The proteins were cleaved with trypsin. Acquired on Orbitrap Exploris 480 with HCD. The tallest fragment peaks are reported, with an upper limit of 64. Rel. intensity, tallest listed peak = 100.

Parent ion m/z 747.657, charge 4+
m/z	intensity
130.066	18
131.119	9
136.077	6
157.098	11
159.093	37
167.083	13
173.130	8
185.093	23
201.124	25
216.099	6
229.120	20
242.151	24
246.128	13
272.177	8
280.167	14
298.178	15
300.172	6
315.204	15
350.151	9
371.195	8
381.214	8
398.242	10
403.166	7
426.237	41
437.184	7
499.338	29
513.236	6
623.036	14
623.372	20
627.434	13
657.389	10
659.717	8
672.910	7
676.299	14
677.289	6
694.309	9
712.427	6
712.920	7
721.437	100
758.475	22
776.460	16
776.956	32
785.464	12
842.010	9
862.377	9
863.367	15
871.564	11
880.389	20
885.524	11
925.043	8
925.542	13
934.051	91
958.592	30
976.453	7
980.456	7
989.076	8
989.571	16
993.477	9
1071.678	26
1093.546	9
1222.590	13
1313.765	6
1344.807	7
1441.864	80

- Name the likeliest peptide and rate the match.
  VENTSYWLQPSLQPSSVISIMKPVRK (prob. 99%)

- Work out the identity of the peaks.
  721.44  y13^2
934.05  y17^2
1441.86  y13
426.24  int. LQPS
159.09  imm W
776.96  y14-NH3^2
958.59  y8
499.34  y4
1071.68  y9
201.12  a2
242.15  int. LQ
185.09  int. PS
758.48  y6
880.39  b7
623.37  y17^3 isotope
229.12  b2
776.46  y14-H2O^2
989.57  y18-NH3^2
863.37  b7-NH3
298.18  int. PSL
676.30  b6-H2O
623.04  y17^3
280.17  int. PSL-H2O
925.54  y17-NH3^2
167.08  int. PS-H2O
627.43  y5
785.46  y14^2
871.56  y7
157.10  int. PS-CO
885.52  y16^2
862.38  b7-H2O
694.31  b6
842.01  y15^2
350.15  int. YW
993.48  b8
371.20  int. PSSV
272.18  int. WL-CO
925.04  y17-H2O^2
989.08  y18-H2O^2
672.91  y12^2
976.45  b8-NH3
437.18  int. SYW
1344.81  y12
712.92  y13-NH3^2
300.17  int. WL
136.08  imm Y
677.29  b6-NH3
712.43  y13-H2O^2
216.10  int. NT
513.24  b5-H2O

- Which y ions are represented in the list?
  y4, y5, y6, y7, y8, y9, y12, y13, y14, y15, y16 and y17.

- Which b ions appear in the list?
  b2, b6, b7 and b8.

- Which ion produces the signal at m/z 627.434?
  The annotation at m/z 627.434 is y5, which stands for the last 5 residues (KPVRK), charge 1+.

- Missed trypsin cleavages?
  1, namely after R25.